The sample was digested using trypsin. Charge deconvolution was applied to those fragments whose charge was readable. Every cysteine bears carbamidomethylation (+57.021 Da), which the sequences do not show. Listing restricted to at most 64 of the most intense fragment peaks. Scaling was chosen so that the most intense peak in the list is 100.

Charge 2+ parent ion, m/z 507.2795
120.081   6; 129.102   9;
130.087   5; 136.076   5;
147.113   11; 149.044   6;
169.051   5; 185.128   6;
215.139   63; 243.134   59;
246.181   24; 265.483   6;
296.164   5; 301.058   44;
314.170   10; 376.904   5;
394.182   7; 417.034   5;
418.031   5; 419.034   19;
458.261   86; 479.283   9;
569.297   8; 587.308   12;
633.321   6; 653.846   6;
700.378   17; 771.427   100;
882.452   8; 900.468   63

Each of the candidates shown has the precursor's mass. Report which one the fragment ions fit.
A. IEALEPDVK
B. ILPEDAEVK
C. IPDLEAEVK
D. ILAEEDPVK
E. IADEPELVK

The answer is A. b and y ions matched: 8 for A, 3 for B, 3 for C, 5 for D and 4 for E.

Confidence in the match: 0.99
Annotated peaks: {"771.427": "y7", "458.261": "y4", "215.139": "a2", "900.468": "y8", "243.134": "b2", "246.181": "y2", "587.308": "y5", "147.113": "y1", "314.170": "b3", "129.102": "y1-H2O", "882.452": "y8-H2O", "569.297": "y5-H2O", "185.128": "AL internal", "296.164": "b3-H2O", "130.087": "y1-NH3"}